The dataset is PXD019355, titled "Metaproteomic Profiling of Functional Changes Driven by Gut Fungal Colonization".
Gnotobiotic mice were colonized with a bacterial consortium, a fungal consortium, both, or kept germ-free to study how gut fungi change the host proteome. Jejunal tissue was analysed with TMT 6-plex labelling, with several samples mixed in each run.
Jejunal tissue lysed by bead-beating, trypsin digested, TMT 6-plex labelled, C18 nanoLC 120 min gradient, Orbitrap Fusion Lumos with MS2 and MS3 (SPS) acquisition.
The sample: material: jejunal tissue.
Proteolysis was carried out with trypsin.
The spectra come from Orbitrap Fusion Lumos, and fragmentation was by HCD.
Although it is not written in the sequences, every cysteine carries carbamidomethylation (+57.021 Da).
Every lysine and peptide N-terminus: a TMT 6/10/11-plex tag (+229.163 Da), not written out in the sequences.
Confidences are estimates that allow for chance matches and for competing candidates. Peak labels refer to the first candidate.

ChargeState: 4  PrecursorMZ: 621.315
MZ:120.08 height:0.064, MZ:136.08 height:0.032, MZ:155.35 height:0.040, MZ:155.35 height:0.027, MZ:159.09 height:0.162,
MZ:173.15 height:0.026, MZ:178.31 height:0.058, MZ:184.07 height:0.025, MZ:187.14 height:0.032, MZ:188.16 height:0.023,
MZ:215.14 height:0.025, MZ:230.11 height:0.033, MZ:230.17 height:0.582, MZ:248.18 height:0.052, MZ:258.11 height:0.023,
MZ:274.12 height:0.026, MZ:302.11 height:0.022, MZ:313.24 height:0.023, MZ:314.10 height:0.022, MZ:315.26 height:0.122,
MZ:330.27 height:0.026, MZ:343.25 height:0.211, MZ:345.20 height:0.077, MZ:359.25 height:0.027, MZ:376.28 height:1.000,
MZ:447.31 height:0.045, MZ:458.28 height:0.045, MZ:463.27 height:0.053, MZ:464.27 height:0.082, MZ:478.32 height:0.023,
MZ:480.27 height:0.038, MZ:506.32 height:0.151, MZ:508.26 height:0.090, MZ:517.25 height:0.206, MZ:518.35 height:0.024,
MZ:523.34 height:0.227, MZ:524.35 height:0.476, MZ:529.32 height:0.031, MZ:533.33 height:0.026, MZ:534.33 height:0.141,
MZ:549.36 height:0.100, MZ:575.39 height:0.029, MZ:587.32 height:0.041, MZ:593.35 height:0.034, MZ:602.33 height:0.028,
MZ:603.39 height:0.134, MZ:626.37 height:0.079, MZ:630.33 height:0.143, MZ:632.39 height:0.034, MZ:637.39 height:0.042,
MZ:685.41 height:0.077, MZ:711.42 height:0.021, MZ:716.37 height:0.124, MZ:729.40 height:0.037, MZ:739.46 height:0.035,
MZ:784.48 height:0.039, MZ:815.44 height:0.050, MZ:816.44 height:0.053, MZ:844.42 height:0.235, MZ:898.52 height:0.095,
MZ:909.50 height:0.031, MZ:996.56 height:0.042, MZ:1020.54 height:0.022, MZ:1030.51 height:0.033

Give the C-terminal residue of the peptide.
It is lysine (K).

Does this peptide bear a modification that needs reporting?
No, none to report.

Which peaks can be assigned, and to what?
120.08 imm F; 159.09 imm W; 230.11 TQ internal; 230.17 whole tag; 274.12 DW-CO internal; 302.11 DW internal; 345.20 b1; 359.25 y1-NH3; 376.28 y1; 506.32 y2-NH3; 517.25 b3; 523.34 y2; 602.33 a4; 630.33 b4; 637.39 y3; 729.40 b5; 844.42 b6; 909.50 y6; 1030.51 b7

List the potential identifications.
DGDLVDWWTQQSANNFK (confidence 0.99)